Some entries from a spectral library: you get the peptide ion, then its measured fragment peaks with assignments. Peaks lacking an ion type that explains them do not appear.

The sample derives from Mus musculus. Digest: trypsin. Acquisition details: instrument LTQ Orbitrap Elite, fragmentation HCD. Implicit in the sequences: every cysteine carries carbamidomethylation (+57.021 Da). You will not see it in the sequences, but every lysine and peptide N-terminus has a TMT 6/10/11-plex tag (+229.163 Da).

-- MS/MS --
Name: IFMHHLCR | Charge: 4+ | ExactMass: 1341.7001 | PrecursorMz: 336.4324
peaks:
120.081 = 100 <imm. F>
110.071 = 84 <imm. H>
230.170 = 69 <whole tag>
343.255 = 34 <b1>
585.294 = 33 <y4>
315.260 = 32 <a1>
448.234 = 23 <y3>
293.151 = 12 <y4(2+)>
104.053 = 12 <imm. M>
361.680 = 12 <y5(2+)>
175.119 = 12 <y1>
269.107 = 11 <int(MH)>
251.151 = 8 <int(HL)>
223.156 = 8 <int(HL-28)>
490.324 = 8 <b2>
318.123 = 7 <y2-17>
275.125 = 7 <int(HH)>
241.112 = 6 <int(MH-28)>
568.267 = 5 <y4-17>
247.131 = 4 <int(HH-28)>
722.353 = 4 <y5>
462.328 = 3 <a2>
158.093 = 2 <y1-17>
112.087 = 2 <imm. R-17>
621.365 = 2 <b3>
431.208 = 2 <y3-17>
406.168 = 2 <int(MHH)>
133.043 = 2 <imm. C(cam)>
274.123 = 2 <int(LC)>
427.200 = 1 <y6(2+)>
411.181 = 1 <int(HLC)>
Confidence in the match: 99%

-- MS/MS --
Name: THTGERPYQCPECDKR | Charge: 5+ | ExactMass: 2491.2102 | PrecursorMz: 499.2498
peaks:
110.071 = 100 <imm. H>
266.693 = 100 <y2(2+)>
230.171 = 98 <whole tag>
517.269 = 61 <y6(2+)>
133.043 = 58 <imm. C(cam)>
331.218 = 53 <b1>
175.119 = 35 <y1>
642.307 = 35 <y13(3+) M+1>
136.076 = 28 <imm. Y>
468.278 = 27 <b2>
303.224 = 26 <a1>
234.642 = 24 <b2(2+)>
641.975 = 22 <y13(3+)>
101.071 = 21 <imm. Q>
675.656 = 20 <y14(3+)>
650.335 = 19 <b9(2+)>
597.285 = 19 <y7(2+)>
447.737 = 16 <b6-17(2+)>
404.221 = 16 <y4(2+)>
112.087 = 14 <imm. R-17>
440.282 = 14 <a2>
468.745 = 14 <y5(2+)>
791.373 = 14 <y10(2+)>
586.312 = 12 <b8(2+)>
661.314 = 12 <y8(2+)>
652.801 = 10 <y8-17(2+)>
199.108 = 10 <int(PE-28)>
532.377 = 9 <y2>
159.077 = 9 <int(TG)>
433.896 = 9 <b9(3+)>
641.328 = 9 <b9-18(2+)>
495.649 = 9 <p-18(5+)>
343.174 = 9 <int(GER)>
285.166 = 9 <b3(2+)>
577.302 = 8 <b8-18(2+)>
227.102 = 8 <int(PE)>
495.846 = 7 <p-17(5+)>
158.093 = 7 <y1-17>
102.055 = 7 <imm. E>
790.413 = 7 <y4-17>
456.250 = 6 <b6(2+)>
515.352 = 6 <y2-17>
496.050 = 6 <p-17(5+) M+1>
630.381 = 6 <y3-17>
502.163 = 6 <int(PECD)>
496.254 = 6 <p-17(5+) M+2>
Confidence in the match: 99%

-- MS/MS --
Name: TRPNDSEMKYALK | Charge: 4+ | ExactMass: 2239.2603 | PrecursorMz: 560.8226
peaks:
230.171 = 100 <whole tag>
376.277 = 45 <y1>
136.076 = 18 <imm. Y>
470.295 = 14 <b2-17>
723.463 = 12 <y4>
407.226 = 11 <b5(2+)>
489.361 = 11 <y2>
102.055 = 9 <imm. E>
104.053 = 8 <imm. M>
515.255 = 4 <b7(2+)>
714.416 = 4 <y8(2+)>
876.450 = 4 <b11(2+)>
244.164 = 4 <b2(2+)>
112.087 = 4 <imm. R-17>
796.415 = 4 <b5-17>
813.435 = 3 <b5>
540.865 = 3 <y5(2+)>
1029.525 = 3 <b7>
Confidence in the match: 99%

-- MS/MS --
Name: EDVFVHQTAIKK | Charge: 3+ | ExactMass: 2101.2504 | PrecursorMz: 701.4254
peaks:
230.171 = 100 <whole tag>
110.072 = 72 <imm. H>
720.379 = 69 <b4>
474.241 = 62 <b2>
819.447 = 52 <b5>
573.310 = 49 <b3>
376.277 = 27 <y1>
733.536 = 17 <y2>
1018.708 = 17 <y5>
120.081 = 16 <imm. F>
642.417 = 15 <y7(2+)>
917.659 = 13 <y4>
266.126 = 12 <int(HQ)>
359.214 = 11 <b1>
791.451 = 10 <a5>
1146.768 = 10 <y6>
956.511 = 10 <b6>
573.886 = 10 <y6(2+)>
846.621 = 8 <y3>
331.220 = 8 <a1>
1283.821 = 8 <y7>
545.318 = 8 <a3>
509.859 = 6 <y5(2+)>
542.788 = 6 <b7(2+)>
478.755 = 6 <b6(2+)>
101.071 = 4 <imm. Q>
237.136 = 4 <int(VH)>
691.954 = 4 <y8(2+)>
565.377 = 4 <y6-17(2+)>
928.517 = 4 <a6>
584.303 = 4 <b8-18(2+)>
459.334 = 3 <y4(2+)>
765.489 = 3 <y9(2+)>
864.010 = 3 <b11(2+)>
593.306 = 3 <b8(2+)>
1369.737 = 3 <b10>
1256.646 = 3 <b9>
362.172 = 3 <int(DVF)>
1185.614 = 3 <b8>
230.115 = 3 <int(QT)>
695.417 = 3 <p-18(3+)>
Confidence in the match: 99%